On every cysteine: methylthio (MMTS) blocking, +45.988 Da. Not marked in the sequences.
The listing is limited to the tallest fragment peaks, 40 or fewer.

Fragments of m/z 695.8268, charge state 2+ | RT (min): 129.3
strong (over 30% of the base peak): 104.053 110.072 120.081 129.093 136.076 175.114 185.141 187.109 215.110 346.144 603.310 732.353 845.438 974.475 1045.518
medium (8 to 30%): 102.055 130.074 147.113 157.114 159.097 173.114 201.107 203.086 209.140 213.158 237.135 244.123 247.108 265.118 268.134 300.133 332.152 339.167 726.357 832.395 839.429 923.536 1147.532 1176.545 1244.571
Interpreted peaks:
187.109: a2
1045.518: y9
104.053: imm(M)
845.438: y7
603.310: y5
974.475: y8
732.353: y6
346.144: b3
102.055: imm(E)
Candidates, best first:
1) DVMAELEGLEER 0.99
Mass error: -4.0 ppm
Precursor neutral mass: 1389.639 Da

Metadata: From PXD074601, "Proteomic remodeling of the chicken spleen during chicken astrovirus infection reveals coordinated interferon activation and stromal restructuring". This one is from Gallus gallus. The sample: strain: specific-pathogen-free White Leghorn; material: spleen; time: 4 days post-infection. Digestion was done with trypsin. Mass spectrometer: Q Exactive.